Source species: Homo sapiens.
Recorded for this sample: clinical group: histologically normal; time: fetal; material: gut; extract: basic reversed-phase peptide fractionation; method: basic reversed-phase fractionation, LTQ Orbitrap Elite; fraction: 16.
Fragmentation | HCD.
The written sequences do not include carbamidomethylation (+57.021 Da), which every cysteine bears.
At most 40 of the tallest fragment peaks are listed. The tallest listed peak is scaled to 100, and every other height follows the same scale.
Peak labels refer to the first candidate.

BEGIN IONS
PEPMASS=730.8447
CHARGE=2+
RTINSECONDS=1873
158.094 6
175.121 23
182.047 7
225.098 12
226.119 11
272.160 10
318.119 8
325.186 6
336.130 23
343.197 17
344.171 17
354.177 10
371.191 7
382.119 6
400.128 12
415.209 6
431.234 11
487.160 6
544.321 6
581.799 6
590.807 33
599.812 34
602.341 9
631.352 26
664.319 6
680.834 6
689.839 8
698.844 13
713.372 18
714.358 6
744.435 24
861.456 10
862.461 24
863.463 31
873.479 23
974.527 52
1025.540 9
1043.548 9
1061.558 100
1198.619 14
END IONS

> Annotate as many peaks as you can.
y1 +R	175.121
y3 +QQ	431.234
y4 +L	544.321
y5 +S	631.352
y6 +I	744.435
y7 +E	873.479
y8 +T	974.527
y9 +S	1061.558
y10 +H	1198.619
y10++	599.812
b3 +DM(+15.99)H	400.128
b4 +S	487.160
y1-NH3	158.094
y9-H2O	1043.548
y10-H2O++	590.807
y11-H2O++	664.319
b3-CH4SO	336.130
b3-H2O	382.119
p-CH4SO++	698.844
internal-HS	225.098

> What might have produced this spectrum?
  DM(+15.99)HSTEISLQQR	99%

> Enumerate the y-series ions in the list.
y1, y3, y4, y5, y6, y7, y8, y9 and y10.

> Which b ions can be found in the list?
b3 and b4.

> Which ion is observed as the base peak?
The m/z 1061.558 peak is y9, meaning the last 9 residues (STEISLQQR), charge 1+.

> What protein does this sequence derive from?
Nuclear pore complex protein Nup155 (NUP155, O75694), residues 1103 to 1114.